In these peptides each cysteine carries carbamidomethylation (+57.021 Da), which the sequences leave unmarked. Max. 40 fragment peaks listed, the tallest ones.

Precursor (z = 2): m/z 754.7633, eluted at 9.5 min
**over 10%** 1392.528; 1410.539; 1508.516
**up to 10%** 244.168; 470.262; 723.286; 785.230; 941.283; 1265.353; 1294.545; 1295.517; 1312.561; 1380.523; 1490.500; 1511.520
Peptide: GRS[+79.9663]ECDSS[+79.9663]PEPK, favoured; alternatively GRS[+79.9663]ECDS[+79.9663]SPEPK, outside chance
Source protein: Serine/arginine repetitive matrix protein 2 (SRRM2, Q9UQ35) | Residues: 1476-1487
Annotation (best match): y2 at 244.168 | y4 at 470.262 | b6 at 785.230 | b8-H3PO4 at 941.283 | b10 at 1265.353 | precursor at 1508.516

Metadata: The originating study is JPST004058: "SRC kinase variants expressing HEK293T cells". The sample comes from Homo sapiens. Conditions of this sample: strain: HEK293T; material: cell lysate; extract: TiO2 phosphopeptide enrichment. Cleavage enzyme: trypsin.